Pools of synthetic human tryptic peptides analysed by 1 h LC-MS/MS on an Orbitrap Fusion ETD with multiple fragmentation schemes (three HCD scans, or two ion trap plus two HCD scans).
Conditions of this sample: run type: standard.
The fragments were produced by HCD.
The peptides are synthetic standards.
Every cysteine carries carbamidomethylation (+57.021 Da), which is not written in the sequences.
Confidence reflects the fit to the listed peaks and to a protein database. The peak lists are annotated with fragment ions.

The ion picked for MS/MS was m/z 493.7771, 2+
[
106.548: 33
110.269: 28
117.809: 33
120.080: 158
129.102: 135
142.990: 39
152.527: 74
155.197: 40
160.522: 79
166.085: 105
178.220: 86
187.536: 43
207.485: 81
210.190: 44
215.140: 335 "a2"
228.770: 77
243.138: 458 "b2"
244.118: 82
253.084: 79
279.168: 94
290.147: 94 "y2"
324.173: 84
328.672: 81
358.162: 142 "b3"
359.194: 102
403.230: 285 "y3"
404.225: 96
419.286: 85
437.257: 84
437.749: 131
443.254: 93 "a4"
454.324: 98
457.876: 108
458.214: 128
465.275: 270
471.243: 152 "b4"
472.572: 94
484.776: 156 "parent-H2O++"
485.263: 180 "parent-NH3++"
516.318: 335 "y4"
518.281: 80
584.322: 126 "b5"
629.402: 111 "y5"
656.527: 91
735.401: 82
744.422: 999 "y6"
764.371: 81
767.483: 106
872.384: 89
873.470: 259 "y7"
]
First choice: LEDLLLDR
ID confidence: very high
Mods: none
Chemical formula: C43H75N11O15
Order not fixed by the main ion series: D7-R8